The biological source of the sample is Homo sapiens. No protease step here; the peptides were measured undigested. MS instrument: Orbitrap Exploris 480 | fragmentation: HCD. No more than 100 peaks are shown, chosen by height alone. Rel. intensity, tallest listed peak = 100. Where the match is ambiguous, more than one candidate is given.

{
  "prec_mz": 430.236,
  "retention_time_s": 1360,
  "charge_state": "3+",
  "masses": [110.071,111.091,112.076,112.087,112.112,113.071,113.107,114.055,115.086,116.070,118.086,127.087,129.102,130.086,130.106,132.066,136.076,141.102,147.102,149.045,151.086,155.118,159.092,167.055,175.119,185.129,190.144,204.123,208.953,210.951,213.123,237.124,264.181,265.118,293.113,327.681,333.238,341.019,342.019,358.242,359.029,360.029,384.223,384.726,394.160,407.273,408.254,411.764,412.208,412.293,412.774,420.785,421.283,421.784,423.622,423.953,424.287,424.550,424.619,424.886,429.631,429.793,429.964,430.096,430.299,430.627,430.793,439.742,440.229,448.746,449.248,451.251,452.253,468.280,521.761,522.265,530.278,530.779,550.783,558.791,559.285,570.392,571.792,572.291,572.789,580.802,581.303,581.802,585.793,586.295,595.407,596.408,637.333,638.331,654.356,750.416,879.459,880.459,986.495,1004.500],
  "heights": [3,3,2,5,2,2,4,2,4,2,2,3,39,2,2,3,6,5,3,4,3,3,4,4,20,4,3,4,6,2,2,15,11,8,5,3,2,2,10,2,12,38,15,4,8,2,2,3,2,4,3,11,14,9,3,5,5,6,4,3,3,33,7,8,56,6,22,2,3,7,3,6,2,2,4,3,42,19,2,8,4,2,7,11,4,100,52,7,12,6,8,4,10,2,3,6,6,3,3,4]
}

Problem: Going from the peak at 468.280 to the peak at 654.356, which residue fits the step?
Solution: Gap of 186.076 observed, consistent with residue mass 186.079 for tryptophan (W).

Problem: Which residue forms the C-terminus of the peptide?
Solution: It is arginine (R).

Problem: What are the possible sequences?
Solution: KTYEIWHRR, 99%

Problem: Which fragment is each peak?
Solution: y1+ at 175.119; y3+ at 468.280; y4+ at 654.356; y4++ at 327.681; y5++ at 384.223; y6++ at 448.746; y7++ at 530.278; y8++ at 580.802; y3-NH3+ at 451.251; y4-NH3+ at 637.333; y5-NH3+ at 750.416; y6-NH3+ at 879.459; y6-H2O++ at 439.742; y6-NH3++ at 440.229; y7-NH3++ at 521.761; y8-H2O++ at 571.792; y8-NH3++ at 572.291; b2-NH3+ at 213.123; int. TY-CO at 237.124; int. TY at 265.118; int. YE at 293.113; int. TYE at 394.160; H immonium at 110.071; R-NH3 immonium at 112.087; Y immonium at 136.076; W immonium at 159.092; y5++ M+1 at 384.726; y6++ M+1 at 449.248; y3-NH3+ M+1 at 452.253; y7-NH3++ M+1 at 522.265; y7++ M+1 at 530.779; y8-NH3++ M+1 at 572.789; y8++ M+1 at 581.303; y8++ M+2 at 581.802; y4-NH3+ M+1 at 638.331; y6-NH3+ M+1 at 880.459